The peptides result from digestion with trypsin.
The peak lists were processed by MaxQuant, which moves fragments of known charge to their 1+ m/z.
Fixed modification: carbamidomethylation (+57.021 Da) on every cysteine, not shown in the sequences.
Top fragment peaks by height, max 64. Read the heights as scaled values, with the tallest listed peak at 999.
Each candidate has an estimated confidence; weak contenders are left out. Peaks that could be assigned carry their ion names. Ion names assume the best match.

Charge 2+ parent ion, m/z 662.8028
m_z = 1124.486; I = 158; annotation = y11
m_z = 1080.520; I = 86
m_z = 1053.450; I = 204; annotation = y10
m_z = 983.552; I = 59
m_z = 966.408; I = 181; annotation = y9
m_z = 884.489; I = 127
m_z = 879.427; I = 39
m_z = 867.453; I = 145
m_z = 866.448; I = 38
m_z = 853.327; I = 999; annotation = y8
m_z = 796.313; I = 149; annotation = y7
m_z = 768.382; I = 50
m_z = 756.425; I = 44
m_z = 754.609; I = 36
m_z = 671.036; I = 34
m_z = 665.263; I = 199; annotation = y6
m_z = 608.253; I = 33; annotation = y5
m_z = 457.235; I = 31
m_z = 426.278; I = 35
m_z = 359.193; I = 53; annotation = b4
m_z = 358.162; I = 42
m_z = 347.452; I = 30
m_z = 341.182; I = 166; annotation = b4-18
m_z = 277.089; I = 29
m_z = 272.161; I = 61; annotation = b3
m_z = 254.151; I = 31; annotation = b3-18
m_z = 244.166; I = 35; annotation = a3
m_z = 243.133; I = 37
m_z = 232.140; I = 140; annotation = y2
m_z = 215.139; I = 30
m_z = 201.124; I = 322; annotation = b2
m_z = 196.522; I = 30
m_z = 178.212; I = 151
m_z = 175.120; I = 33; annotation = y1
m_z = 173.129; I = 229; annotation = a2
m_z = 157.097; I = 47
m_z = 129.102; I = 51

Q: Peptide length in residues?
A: 13 residues long.

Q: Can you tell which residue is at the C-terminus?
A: It is arginine (R).

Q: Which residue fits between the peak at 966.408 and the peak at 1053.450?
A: Peak-to-peak difference 87.042; matches serine (S), residue mass 87.032.

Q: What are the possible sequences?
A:
1. SLASIGMGCTDGR: 0.99

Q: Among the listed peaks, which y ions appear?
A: y1, y2, y5, y6, y7, y8, y9, y10 and y11.